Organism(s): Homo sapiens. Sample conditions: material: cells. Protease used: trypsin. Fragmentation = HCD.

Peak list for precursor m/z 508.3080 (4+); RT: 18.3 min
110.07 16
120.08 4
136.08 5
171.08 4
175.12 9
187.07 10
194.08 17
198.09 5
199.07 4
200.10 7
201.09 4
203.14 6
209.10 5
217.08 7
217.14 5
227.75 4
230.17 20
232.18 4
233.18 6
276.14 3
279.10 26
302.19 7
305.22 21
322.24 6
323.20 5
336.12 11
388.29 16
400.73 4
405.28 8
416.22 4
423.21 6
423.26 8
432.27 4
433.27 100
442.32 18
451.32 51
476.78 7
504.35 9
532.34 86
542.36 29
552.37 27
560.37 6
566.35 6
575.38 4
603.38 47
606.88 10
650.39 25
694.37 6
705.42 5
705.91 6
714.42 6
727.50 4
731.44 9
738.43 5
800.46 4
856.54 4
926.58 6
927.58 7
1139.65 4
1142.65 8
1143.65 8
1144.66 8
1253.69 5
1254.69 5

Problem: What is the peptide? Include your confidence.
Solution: [+304.2071]-QVAQSEAEK[+304.2071]K[+304.2071] (confidence 99%)

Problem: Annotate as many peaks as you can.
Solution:
451.32 → y1
442.32 → y2++
542.36 → y4++
606.88 → y5++
650.39 → y6++
714.42 → y7++
433.27 → b1
532.34 → b2
603.38 → b3
731.44 → b4
705.42 → y7-H2O++
705.91 → y7-NH3++
800.46 → b5-H2O
405.28 → a1
504.35 → a2
575.38 → a3
199.07 → internal SE-H2O
200.10 → internal AQ
201.09 → internal EA
217.08 → internal SE
305.22 → whole tag

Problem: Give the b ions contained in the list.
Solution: b1, b2, b3 and b4.

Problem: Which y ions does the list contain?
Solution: y1, y2, y4, y5, y6 and y7.

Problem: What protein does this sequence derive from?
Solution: Zinc finger CCCH domain-containing protein 15 (ZC3H15, Q8WU90), residues 59 to 68.

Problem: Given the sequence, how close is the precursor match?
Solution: Theory gives m/z 508.3070; the error is then +1.9 ppm.